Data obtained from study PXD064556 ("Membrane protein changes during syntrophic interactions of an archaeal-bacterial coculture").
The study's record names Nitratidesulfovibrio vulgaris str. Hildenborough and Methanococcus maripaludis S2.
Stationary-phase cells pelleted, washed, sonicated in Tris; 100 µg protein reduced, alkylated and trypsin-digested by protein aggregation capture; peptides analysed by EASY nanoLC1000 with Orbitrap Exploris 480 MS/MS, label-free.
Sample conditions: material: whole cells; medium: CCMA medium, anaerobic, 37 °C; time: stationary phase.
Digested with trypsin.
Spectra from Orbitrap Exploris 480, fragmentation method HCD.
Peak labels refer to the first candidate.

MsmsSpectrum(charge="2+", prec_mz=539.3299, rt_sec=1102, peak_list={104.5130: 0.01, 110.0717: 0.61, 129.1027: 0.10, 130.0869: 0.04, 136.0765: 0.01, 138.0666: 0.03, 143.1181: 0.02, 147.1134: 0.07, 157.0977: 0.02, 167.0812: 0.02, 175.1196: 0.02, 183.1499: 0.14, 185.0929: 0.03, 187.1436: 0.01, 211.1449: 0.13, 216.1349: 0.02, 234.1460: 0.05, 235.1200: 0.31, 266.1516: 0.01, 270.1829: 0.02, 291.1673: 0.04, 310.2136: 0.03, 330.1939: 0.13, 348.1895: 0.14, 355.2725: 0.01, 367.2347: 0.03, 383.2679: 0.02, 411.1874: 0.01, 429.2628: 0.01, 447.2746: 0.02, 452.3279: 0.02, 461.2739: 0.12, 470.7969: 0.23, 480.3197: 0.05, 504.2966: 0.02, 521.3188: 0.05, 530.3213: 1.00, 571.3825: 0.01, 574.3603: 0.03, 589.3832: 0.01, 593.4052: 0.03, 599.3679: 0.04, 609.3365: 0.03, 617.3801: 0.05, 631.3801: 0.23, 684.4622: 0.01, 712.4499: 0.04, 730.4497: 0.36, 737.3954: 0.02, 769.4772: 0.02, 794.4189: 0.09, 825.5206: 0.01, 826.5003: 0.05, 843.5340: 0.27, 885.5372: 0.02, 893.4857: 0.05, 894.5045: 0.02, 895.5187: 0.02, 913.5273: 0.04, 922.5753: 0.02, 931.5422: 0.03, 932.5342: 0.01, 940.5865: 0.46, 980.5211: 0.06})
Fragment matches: 147.11: y1 +K; 234.15: y2 +S; 291.17: y3 +G; 348.19: y4 +G; 461.27: y5 +I; 574.36: y6 +I; 631.38: y7 +G; 843.53: y9 +LV; 940.59: y10 +P; 470.80: y10++; 235.12: b2 +HP; 447.27: b4 +LV; 504.30: b5 +G; 617.38: b6 +I; 931.54: b10; 129.10: y1-H2O; 130.09: y1-NH3; 216.13: y2-H2O; 825.52: y9-H2O; 922.58: y10-H2O; 330.19: b3-H2O; 429.26: b4-H2O; 599.37: b6-H2O; 712.45: b7-H2O; 769.48: b8-H2O; 826.50: b9-H2O; 913.53: b10-H2O; 589.38: a6; 530.32: parent-H2O++; 157.10: internal VG; 183.15: internal PL-CO; 211.14: internal PL; 270.18: internal LVG; 310.21: internal PLV; 367.23: internal PLVG; 383.27: internal LVGI; 480.32: internal PLVGI; 593.41: internal PLVGII; 110.07: H immonium
Peptide call: HPLVGIIGGSK
Est. probability: 99%
Modified residues: none
Formula: C49H84N14O13
Monoisotopic mass: 1076.6342 Da
Precursor mass error: +10.2 ppm
Share of listed intensity explained: 83%
Bonds covered: 9 of 10
Organism: Nitratidesulfovibrio vulgaris
Precursor neutral mass: 1076.645 Da